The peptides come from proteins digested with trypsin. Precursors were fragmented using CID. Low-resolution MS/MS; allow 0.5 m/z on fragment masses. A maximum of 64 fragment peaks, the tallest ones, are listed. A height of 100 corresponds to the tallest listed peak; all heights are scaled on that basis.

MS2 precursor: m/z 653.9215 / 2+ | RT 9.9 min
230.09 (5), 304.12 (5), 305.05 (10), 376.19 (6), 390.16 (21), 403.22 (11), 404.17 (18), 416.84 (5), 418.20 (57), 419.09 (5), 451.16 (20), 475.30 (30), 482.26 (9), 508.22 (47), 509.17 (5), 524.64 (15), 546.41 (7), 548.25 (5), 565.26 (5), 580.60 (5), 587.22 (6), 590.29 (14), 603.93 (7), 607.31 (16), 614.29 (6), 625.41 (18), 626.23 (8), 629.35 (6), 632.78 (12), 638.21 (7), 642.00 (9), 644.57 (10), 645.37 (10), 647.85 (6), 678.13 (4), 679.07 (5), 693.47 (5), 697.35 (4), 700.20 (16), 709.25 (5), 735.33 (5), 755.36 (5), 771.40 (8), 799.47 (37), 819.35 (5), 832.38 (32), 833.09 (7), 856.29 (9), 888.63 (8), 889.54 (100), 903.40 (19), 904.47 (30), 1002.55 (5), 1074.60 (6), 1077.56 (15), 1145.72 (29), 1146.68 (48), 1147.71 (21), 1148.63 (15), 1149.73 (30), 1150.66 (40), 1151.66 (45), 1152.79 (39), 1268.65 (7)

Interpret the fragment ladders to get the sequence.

The precursor m/z of 653.9215 at charge 2+ translates to a neutral mass of 1305.828 Da.

y-ion ladder, read starting at the C-terminus, from H2O plus a proton (19.018):
y1 451.16: +432.14 = K(+304.21)
y2 508.22: +57.06 = G
y3 607.31: +99.09 = V
y4 735.33: +128.02 = Q
y5 832.38: +97.05 = P
y6 889.54: +57.16 = G
Gap between the last y ion and the whole peptide (MH+): 417.30 = L/I with the terminal +304.21

The b ions, taken from the N-terminus, build up from a proton (1.007):
b1 418.20: +417.19 = L/I with the terminal +304.21
b2 475.30: +57.10 = G
b4 700.20: +224.90 = a gap (could be P + Q, in either order)
b5 799.47: +99.27 = V
b6 856.29: +56.82 = G
Last b ion to MH+ minus water: 432.54 = K(+304.21)

Match = (+304.21)-LGPQVGK(+304.21), mass (calc.) = 1305.823 Da. These steps cannot tell L from I.

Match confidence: 99%
Peak assignments: 451.16 = y1 | 508.22 = y2 | 607.31 = y3 | 735.33 = y4 | 832.38 = y5 | 416.84 = y5(2+) | 889.54 = y6 | 418.20 = b1 | 475.30 = b2 | 700.20 = b4 | 799.47 = b5 | 856.29 = b6 | 590.29 = y3-NH3 | 390.16 = a1 | 771.40 = a5 | 644.57 = precursor-H2O(2+) | 419.09 = b1 M+1 | 509.17 = y2 M+1